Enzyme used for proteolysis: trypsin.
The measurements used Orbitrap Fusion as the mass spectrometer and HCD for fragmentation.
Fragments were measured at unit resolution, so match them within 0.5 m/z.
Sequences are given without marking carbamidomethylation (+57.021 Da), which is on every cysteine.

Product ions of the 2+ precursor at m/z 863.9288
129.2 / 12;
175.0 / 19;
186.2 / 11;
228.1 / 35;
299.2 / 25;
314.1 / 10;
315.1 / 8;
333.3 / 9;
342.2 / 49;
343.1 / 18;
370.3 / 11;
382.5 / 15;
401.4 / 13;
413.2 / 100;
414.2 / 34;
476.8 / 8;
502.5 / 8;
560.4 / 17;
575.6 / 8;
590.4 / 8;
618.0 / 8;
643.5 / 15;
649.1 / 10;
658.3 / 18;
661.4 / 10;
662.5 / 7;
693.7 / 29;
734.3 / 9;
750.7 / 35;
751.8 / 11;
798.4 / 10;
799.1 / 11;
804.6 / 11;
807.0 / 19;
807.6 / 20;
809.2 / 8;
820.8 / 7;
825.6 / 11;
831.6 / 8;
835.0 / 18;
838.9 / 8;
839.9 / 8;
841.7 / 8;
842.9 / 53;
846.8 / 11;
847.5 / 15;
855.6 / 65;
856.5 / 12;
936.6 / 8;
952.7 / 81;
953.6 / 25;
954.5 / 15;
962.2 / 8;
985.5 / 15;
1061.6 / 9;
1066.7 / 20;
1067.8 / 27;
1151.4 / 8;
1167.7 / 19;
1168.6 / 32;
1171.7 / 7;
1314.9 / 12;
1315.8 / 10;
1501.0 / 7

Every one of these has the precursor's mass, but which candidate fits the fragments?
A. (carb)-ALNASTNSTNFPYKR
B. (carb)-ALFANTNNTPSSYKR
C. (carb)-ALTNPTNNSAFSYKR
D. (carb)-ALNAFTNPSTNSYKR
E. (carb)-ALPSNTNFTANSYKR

Candidate D: (carb)-ALNAFTNPSTNSYKR.

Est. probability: 90%
Peak identities: y1 at 175.0 | b2 at 228.1 | a3 at 314.1 | b3 at 342.2 | b4 at 413.2 | b4 M+1 at 414.2 | y8^2 at 476.8 | b5 at 560.4 | b6-18 at 643.5 | y11^2 at 658.3 | b6 at 661.4 | y12^2 at 693.7 | y13^2 at 750.7 | y14^2 at 807.0 | y7 at 855.6 | y7 M+1 at 856.5 | y8 at 952.7 | y8 M+1 at 953.6 | y9 at 1066.7 | y10 at 1167.7 | y11 at 1314.9 | y11 M+1 at 1315.8